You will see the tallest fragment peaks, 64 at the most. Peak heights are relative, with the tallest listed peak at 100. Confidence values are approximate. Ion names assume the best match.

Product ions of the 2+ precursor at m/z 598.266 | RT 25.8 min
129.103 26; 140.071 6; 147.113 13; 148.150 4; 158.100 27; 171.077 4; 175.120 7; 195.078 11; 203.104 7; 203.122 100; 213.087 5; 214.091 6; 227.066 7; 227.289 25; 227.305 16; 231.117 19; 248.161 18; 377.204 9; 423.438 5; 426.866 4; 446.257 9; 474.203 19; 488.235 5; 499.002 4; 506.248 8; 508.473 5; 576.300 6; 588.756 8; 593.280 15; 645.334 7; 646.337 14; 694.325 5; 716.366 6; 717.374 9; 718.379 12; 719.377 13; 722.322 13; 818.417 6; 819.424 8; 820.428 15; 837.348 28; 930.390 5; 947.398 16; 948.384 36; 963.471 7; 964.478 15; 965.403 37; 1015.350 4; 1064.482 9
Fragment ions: 147.113 (y1), 248.161 (y2), 377.204 (y3), 506.248 (y4), 593.280 (y5), 722.322 (y6), 837.348 (y7), 965.403 (y8), 1064.482 (y9), 231.117 (b2), 474.203 (b4), 129.103 (y1-H2O), 488.235 (y4-H2O), 947.398 (y8-H2O), 948.384 (y8-NH3), 203.122 (a2)
Shortlist:
#1 MVQDESEETK (90%)
PTMs: none
Monoisotopic mass: 1194.5074 Da
Matched intensity: 56%
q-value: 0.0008

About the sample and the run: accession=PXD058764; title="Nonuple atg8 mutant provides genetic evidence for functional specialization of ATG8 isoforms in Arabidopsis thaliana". Sample from Arabidopsis thaliana. Sample conditions: strain: Col-0; material: seedlings, 7-day-old; extract: streptavidin pull-down of biotinylated proteins, on-bead trypsin digest. Protease: trypsin. Instrument and fragmentation method: Orbitrap Exploris 480, HCD.